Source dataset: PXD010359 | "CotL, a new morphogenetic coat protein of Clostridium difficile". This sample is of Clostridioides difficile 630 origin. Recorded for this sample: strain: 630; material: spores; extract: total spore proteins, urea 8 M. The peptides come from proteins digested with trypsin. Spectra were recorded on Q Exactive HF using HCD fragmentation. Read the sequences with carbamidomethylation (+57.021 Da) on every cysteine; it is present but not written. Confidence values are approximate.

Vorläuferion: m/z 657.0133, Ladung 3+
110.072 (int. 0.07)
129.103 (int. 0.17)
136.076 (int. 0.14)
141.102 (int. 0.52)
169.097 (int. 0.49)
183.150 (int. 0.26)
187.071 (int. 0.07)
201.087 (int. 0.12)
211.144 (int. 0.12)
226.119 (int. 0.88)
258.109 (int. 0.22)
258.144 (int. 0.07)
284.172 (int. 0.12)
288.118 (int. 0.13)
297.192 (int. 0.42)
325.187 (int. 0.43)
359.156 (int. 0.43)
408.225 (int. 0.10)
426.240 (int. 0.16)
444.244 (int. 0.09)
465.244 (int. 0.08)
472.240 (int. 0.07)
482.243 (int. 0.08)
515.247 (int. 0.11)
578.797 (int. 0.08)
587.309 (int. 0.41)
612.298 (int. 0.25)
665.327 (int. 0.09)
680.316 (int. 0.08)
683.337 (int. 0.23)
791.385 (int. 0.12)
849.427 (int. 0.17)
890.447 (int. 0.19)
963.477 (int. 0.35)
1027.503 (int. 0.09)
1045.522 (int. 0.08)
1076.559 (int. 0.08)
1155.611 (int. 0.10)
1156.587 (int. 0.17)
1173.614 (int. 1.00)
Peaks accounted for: 284.172: y2 +HK, 849.427: y8, 963.477: y9 +N, 482.243: y9^2, 1076.559: y10 +I, 1173.614: y11 +P, 587.309: y11^2, 169.097: b2 +(+26)-AA, 226.119: b3 +G, 325.187: b4 +V, 426.240: b5 +T, 612.298: b7 +GE, 683.337: b8 +A, 129.103: y1-H2O, 1155.611: y11-H2O, 1156.587: y11-NH3, 578.797: y11-NH3^2, 408.225: b5-H2O, 465.244: b6-H2O, 665.327: b8-H2O, 141.102: a2, 297.192: a4, 183.150: internal IP-CO, 187.071: internal GE, 201.087: internal EA, 211.144: internal IP, 258.109: internal GEA, 258.144: internal GVT, 288.118: internal TGE, 359.156: internal TGEA, 110.072: imm H
Leading candidate: (+26)-AAGVTGEAIPINGGTNHVHK
How sure: 0.90
Calculated mass: 1968.0177 Da; Explained intensity: 89%; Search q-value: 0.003; Species: Clostridioides difficile; Measured neutral mass: 1968.018 Da